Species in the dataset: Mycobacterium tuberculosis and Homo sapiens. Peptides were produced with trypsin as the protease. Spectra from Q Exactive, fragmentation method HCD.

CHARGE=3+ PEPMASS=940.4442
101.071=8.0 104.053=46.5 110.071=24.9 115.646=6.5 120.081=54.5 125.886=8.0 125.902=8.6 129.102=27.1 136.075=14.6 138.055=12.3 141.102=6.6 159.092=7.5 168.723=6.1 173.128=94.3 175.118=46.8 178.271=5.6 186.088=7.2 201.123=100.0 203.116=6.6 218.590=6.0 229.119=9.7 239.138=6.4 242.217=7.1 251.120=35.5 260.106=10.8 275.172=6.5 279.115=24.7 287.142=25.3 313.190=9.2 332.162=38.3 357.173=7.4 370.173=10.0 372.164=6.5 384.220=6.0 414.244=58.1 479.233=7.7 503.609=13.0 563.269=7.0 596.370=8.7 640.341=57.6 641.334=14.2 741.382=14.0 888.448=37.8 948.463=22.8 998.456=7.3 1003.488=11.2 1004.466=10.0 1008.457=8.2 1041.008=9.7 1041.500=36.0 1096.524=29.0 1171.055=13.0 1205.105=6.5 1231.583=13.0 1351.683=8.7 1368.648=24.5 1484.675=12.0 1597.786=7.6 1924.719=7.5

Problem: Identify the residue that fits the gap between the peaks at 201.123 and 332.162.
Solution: Spacing 131.039 -> methionine (M), residue mass 131.040.

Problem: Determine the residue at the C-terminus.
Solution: R, that is, arginine.

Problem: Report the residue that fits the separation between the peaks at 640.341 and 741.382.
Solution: A gap of 101.041 fits threonine (T), residue mass 101.048.

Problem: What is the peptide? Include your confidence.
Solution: SLMFMQWGQ(deam)LLDHDLDFTPEPAAR
Confidence: 85%

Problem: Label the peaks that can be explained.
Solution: 101.071 (imm Q); 104.053 (imm M); 110.071 (imm H); 120.081 (imm F); 159.092 (imm W); 173.128 (a2); 175.118 (y1); 201.123 (b2); 229.119 (internal LD); 251.120 (internal MF-CO); 260.106 (internal MQ); 279.115 (internal MF); 332.162 (b3); 372.164 (internal QWG); 414.244 (y4); 479.233 (b4); 640.341 (y6); 741.382 (y7); 888.448 (y8); 948.463 (y17++); 1003.488 (y9); 1041.500 (y18++); 1096.524 (y19-H2O++); 1171.055 (y20++); 1231.583 (y11); 1368.648 (y12)

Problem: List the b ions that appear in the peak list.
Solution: b2, b3 and b4.

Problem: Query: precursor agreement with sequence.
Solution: The error is +0.5 ppm relative to the theoretical m/z of 940.4438.

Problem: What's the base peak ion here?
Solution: The ion at m/z 201.123 is b2, corresponding to the first 2 residues (SL), charge 1+.

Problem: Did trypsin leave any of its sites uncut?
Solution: The peptide contains none.